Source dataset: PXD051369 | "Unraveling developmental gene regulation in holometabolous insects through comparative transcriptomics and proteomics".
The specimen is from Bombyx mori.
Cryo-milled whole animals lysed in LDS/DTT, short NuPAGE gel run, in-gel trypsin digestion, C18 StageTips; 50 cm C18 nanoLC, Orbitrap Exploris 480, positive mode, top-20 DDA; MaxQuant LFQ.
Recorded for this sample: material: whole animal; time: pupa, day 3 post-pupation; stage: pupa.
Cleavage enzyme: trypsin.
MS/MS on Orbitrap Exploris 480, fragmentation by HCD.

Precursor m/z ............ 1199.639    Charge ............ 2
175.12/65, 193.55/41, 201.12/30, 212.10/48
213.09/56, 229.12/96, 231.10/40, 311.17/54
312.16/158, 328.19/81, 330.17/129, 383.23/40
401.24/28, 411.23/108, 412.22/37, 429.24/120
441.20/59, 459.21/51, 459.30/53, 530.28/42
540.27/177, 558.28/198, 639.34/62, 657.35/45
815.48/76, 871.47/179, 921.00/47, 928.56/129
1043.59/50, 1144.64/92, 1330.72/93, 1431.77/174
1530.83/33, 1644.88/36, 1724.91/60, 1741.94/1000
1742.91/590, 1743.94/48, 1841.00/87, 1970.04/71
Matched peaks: y16 = 1741.94, b5 = 558.28, y16 2+ = 871.47, b5-H2O = 540.27, y13 = 1431.77, b3-H2O = 312.16, y9 = 928.56, b3 = 330.17, b4 = 429.24, b4-H2O = 411.23, VE internal = 229.12, y12 = 1330.72, y11 = 1144.64, y17 = 1841.00, VVE internal = 328.19, y8 = 815.48, y18 = 1970.04, y1 = 175.12, b6-H2O = 639.34, y16-NH3 = 1724.91, b2-H2O = 213.09, VPN internal = 311.17, y4 = 459.30, y10 = 1043.59, PN internal = 212.10, y17 2+ = 921.00, b6 = 657.35, a5 = 530.28, b2 = 231.10, PNVT internal = 412.22, y15 = 1644.88, y14 = 1530.83, TV internal = 201.12, a4 = 401.24
Assignment: ETVVEVPNVTWTDIGGLEGVKR
Match confidence: 99%
Other candidates: none
Mods: none; Elemental formula: C106H172N28O35; Calculated mass: 2397.2540 Da; Intensity explained: 82%; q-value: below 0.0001; Source protein: vesicle-fusing ATPase (ter94, Q2V0H5); Location: 464-485